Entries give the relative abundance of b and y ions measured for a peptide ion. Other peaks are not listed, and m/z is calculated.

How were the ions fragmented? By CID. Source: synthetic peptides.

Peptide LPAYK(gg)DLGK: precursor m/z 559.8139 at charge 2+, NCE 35
204.134 -> 2 "y2"
211.144 -> 3 "b2"
282.181 -> 2 "b3"
317.218 -> 14 "y3"
432.245 -> 3 "y4"
445.245 -> 2 "b4"
454.745 -> 8 "y7 2+"
503.272 -> 100 "y8 2+"
674.383 -> 8 "y5"
687.382 -> 3 "b5"
802.409 -> 13 "b6"
837.446 -> 8 "y6"
908.484 -> 16 "y7"
915.493 -> 3 "b7"
972.515 -> 2 "b8"
1005.536 -> 3 "y8"

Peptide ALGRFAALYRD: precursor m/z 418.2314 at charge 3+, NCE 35
185.128 -> 9 "b2"
283.650 -> 8 "y4 2+"
290.146 -> 2 "y2"
308.682 -> 4 "b6 2+"
319.169 -> 4 "y5 2+"
344.200 -> 12 "b7 2+"
398.251 -> 2 "b4"
400.742 -> 12 "b8 2+"
453.209 -> 22 "y3"
482.274 -> 1 "b9 2+"
506.272 -> 1 "y8 2+"
534.783 -> 100 "y9 2+"
560.325 -> 3 "b10 2+"
566.293 -> 11 "y4"
591.325 -> 5 "y10 2+"
616.357 -> 4 "b6"
637.330 -> 6 "y5"
687.394 -> 8 "b7"

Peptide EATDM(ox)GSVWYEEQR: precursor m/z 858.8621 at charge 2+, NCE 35
303.178 -> 9 "y2"
417.162 -> 2 "b4"
432.220 -> 16 "y3"
561.263 -> 40 "y4"
564.197 -> 3 "b5"
621.218 -> 1 "b6"
650.785 -> 6 "y10 2+"
708.250 -> 9 "b7"
724.326 -> 65 "y5"
758.822 -> 25 "y12 2+"
794.341 -> 3 "y13 2+"
807.319 -> 12 "b8"
910.405 -> 100 "y6"
993.398 -> 9 "b9"
1009.474 -> 20 "y7"
1096.506 -> 8 "y8"
1153.527 -> 22 "y9"
1156.462 -> 7 "b10"
1285.504 -> 5 "b11"
1300.563 -> 7 "y10"
1414.547 -> 2 "b12"
1415.590 -> 5 "y11"
1542.605 -> 2 "b13"

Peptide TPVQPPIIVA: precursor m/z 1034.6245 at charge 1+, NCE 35
512.344 -> 13 "y5"
523.287 -> 19 "b5"
620.340 -> 2 "b6"
733.424 -> 14 "b7"
836.524 -> 31 "y8"
846.508 -> 61 "b8"
933.577 -> 2 "y9"
945.577 -> 100 "b9"

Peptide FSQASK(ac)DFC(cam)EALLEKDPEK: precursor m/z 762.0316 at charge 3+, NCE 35
346.174 -> 1 "b6 2+"
363.166 -> 3 "b3"
373.208 -> 20 "y3"
429.732 -> 1 "y7 2+"
434.203 -> 5 "b4"
486.274 -> 3 "y8 2+"
488.235 -> 5 "y4"
521.235 -> 2 "b5"
521.793 -> 1 "y9 2+"
557.237 -> 1 "b9 2+"
586.314 -> 1 "y10 2+"
616.330 -> 4 "y5"
621.758 -> 1 "b10 2+"
657.277 -> 3 "b11 2+"
666.329 -> 7 "y11 2+"
691.341 -> 4 "b6"
739.863 -> 19 "y12 2+"
745.373 -> 6 "y6"
770.361 -> 1 "b13 2+"
797.377 -> 28 "y13 2+"
806.368 -> 3 "b7"
834.882 -> 1 "b14 2+"
858.457 -> 4 "y7"
882.430 -> 20 "y14 2+"
898.930 -> 2 "b15 2+"
925.946 -> 55 "y15 2+"
953.436 -> 1 "b8"
956.443 -> 29 "b16 2+"
961.464 -> 100 "y16 2+"
971.541 -> 4 "y8"
1004.970 -> 1 "b17 2+"
1025.494 -> 26 "y17 2+"
1042.578 -> 3 "y9"
1069.010 -> 13 "y18 2+"
1313.547 -> 1 "b11"
1426.631 -> 2 "b12"
1478.720 -> 2 "y12"

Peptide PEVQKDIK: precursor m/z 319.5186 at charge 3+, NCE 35
147.113 -> 4 "y1"
227.103 -> 4 "b2"
260.197 -> 38 "y2"
326.171 -> 2 "b3"
349.179 -> 100 "b6 2+"
365.727 -> 3 "y6 2+"
375.224 -> 4 "y3"
405.721 -> 4 "b7 2+"
430.248 -> 3 "y7 2+"
454.230 -> 3 "b4"
582.325 -> 2 "b5"

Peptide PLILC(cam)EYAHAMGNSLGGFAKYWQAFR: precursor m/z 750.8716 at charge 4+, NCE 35
324.228 -> 6 "b3"
393.224 -> 1 "y3"
437.312 -> 2 "b4"
521.283 -> 2 "y4"
535.283 -> 4 "y8 2+"
549.276 -> 9 "b9 2+"
584.795 -> 9 "b10 2+"
597.343 -> 1 "b5"
608.817 -> 1 "y9 2+"
637.327 -> 2 "y10 2+"
665.838 -> 9 "y11 2+"
681.000 -> 7 "y18 3+"
704.679 -> 3 "y19 3+"
707.362 -> 6 "y5"
722.380 -> 6 "y12 2+"
726.385 -> 2 "b6"
735.847 -> 1 "b13 2+"
765.896 -> 2 "y13 2+"
779.363 -> 2 "b14 2+"
802.048 -> 5 "y21 3+"
822.918 -> 3 "y14 2+"
827.401 -> 1 "b22 3+"
851.428 -> 16 "y15 2+"
855.391 -> 38 "y22 3+"
870.426 -> 11 "y6"
889.449 -> 2 "b7"
892.927 -> 65 "b17 2+"
893.766 -> 57 "b24 3+"
916.949 -> 19 "y16 2+"
930.781 -> 100 "y24 3+"
952.467 -> 21 "y17 2+"
960.486 -> 3 "b8"
968.476 -> 14 "y25 3+"
998.521 -> 4 "y7"
1020.997 -> 10 "y18 2+"
1056.515 -> 5 "y19 2+"
1069.558 -> 2 "y8"
1138.047 -> 3 "y20 2+"
1202.568 -> 2 "y21 2+"
1282.583 -> 2 "y22 2+"
1330.669 -> 1 "y11"

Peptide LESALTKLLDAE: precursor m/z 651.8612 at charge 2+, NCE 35
219.098 -> 9 "y2"
243.134 -> 4 "b2"
330.166 -> 2 "b3"
334.124 -> 22 "y3"
395.221 -> 2 "y7 2+"
401.203 -> 4 "b4"
428.761 -> 5 "b8 2+"
447.209 -> 10 "y4"
451.763 -> 1 "y8 2+"
485.303 -> 4 "b9 2+"
487.282 -> 3 "y9 2+"
514.287 -> 20 "b5"
542.816 -> 26 "b10 2+"
560.293 -> 26 "y5"
578.335 -> 30 "b11 2+"
595.319 -> 9 "y11 2+"
615.335 -> 28 "b6"
688.388 -> 22 "y6"
743.430 -> 12 "b7"
789.435 -> 60 "y7"
856.514 -> 16 "b8"
902.519 -> 8 "y8"
969.598 -> 100 "b9"
973.556 -> 2 "y9"
1060.589 -> 2 "y10"
1084.625 -> 42 "b10"
1155.662 -> 17 "b11"

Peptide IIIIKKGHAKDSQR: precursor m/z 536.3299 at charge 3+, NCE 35
175.119 -> 3 "y1"
227.175 -> 9 "b2"
340.259 -> 4 "b3"
352.688 -> 3 "y6 2+"
390.210 -> 6 "y3"
421.217 -> 2 "y7 2+"
449.728 -> 5 "y8 2+"
452.311 -> 2 "b8 2+"
453.344 -> 2 "b4"
487.829 -> 2 "b9 2+"
505.237 -> 10 "y4"
513.776 -> 9 "y9 2+"
551.877 -> 3 "b10 2+"
577.823 -> 21 "y10 2+"
609.390 -> 7 "b11 2+"
633.331 -> 4 "y5"
634.365 -> 36 "y11 2+"
690.907 -> 100 "y12 2+"
704.369 -> 3 "y6"
709.533 -> 1 "b6"
716.935 -> 2 "b13 2+"
747.449 -> 5 "y13 2+"
898.449 -> 2 "y8"
903.614 -> 1 "b8"